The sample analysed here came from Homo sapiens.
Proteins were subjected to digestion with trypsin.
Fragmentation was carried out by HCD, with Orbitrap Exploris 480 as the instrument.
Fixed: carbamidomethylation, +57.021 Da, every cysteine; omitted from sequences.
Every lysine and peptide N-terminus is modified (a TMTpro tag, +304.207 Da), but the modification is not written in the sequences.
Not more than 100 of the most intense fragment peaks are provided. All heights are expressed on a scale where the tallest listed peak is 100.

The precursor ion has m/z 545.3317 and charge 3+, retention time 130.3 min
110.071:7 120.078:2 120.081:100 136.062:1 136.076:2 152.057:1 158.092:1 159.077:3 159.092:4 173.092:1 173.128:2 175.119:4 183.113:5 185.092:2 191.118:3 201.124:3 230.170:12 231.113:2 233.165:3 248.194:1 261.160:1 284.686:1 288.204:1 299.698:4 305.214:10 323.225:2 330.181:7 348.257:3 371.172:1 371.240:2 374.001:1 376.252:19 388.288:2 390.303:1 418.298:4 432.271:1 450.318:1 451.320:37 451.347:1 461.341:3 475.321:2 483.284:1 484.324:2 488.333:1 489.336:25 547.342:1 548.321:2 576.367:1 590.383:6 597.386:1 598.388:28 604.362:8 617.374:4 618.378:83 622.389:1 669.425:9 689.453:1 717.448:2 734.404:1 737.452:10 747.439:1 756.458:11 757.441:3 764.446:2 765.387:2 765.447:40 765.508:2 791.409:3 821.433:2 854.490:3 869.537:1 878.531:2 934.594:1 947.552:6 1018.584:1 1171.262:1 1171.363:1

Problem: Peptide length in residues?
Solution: A total of 9 residues.

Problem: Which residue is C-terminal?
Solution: Lysine (K).

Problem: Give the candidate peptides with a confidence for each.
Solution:
#1 AIEFLSAFK (99%)

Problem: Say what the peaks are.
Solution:
imm(F) 120.081
int SA 159.077
int LS-CO 173.128
int LS-H2O 183.113
int LS 201.124
int FL-CO 233.165
int FL 261.160
y2++ 299.698
tag ion 305.214
a1 348.257
b1 376.252
y1 451.320
a2 461.341
b2 489.336
a3 590.383
y2 598.388
b3 618.378
y3 669.425
a4 737.452
b4-H2O 747.439
y4 756.458
b4 765.447
y5 869.537
b5 878.531
b6-H2O 947.552
b7-H2O 1018.584